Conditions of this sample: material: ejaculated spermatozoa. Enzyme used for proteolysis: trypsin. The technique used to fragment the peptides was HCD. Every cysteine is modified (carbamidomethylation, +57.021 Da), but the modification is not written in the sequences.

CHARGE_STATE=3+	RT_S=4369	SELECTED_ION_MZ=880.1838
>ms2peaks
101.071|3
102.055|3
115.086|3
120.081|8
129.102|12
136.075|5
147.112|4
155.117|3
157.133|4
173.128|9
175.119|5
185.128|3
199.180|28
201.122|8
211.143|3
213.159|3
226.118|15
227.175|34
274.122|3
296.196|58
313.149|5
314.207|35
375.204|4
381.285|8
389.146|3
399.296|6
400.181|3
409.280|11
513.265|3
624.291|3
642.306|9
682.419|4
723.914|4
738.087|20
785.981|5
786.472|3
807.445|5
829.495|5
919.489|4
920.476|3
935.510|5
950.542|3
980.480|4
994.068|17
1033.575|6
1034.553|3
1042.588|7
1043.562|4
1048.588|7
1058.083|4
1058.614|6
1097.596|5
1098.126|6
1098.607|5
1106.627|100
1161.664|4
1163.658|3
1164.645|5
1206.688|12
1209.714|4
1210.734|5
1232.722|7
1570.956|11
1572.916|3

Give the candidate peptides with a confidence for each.
ILSIPQSSLEPLKAIIQYRLPMK
Reliability: 99%

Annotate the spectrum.
y19++	1106.627
b3-H2O+	296.196
b3+	314.207
b2+	227.175
a2+	199.180
y17++	994.068
int PQ	226.118
y1-H2O+	129.102
y21++	1206.688
y13+	1570.956
b4-H2O+	409.280
int PQSSLE	642.306
int LS-CO	173.128
int LS	201.122
y8+	1048.588
y10+	1232.722
y19-NH3++	1098.126
Y immonium	136.075
y13++	785.981
y7+	935.510
int PQS	313.149
y6+	807.445
int AI-CO	157.133
y18++	1058.083
y9+	1161.664
y1+	147.112
y3+	375.204
E immonium	102.055
b15-H2O+	1572.916
y16++	950.542
int IP	211.143
Q immonium	101.071
int PQSSL	513.265
int PQSS	400.181
int AI	185.128